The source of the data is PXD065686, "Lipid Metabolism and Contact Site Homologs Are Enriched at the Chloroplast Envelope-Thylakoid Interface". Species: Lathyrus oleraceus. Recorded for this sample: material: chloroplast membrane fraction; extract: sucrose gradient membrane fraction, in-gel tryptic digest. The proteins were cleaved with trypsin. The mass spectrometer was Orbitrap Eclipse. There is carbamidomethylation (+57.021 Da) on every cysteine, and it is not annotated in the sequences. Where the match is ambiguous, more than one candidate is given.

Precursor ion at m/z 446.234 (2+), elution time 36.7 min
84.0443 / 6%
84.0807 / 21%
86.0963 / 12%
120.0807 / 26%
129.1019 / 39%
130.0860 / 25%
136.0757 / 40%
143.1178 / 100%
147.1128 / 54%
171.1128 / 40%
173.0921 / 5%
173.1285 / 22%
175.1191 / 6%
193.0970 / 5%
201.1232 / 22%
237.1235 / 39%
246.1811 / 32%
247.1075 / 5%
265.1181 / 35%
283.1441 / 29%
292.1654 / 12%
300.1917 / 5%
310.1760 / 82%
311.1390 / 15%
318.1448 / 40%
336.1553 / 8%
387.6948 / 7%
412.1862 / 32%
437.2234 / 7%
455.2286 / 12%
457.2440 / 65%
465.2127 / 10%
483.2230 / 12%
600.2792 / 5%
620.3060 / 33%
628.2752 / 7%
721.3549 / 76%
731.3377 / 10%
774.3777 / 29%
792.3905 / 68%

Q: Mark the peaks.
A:
- 84.0807: K-NH3 immonium
- 120.0807: F immonium
- 129.1019: y1-H2O
- 130.0860: y1-NH3
- 136.0757: Y immonium
- 143.1178: a2
- 147.1128: y1
- 171.1128: b2
- 173.0921: internal AT
- 237.1235: internal TY-CO
- 247.1075: internal TY-H2O
- 265.1181: internal TY
- 283.1441: internal YF-CO
- 292.1654: y2-H2O
- 310.1760: y2
- 311.1390: internal YF
- 318.1448: internal ATY-H2O
- 336.1553: internal ATY
- 387.6948: y6-H2O(2+)
- 412.1862: internal TYF
- 457.2440: y3
- 483.2230: internal ATYF
- 620.3060: y4
- 721.3549: y5
- 774.3777: y6-H2O
- 792.3905: y6

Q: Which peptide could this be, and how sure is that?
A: VATYFYK
Match confidence: almost certain, 99%

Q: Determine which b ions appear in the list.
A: b2.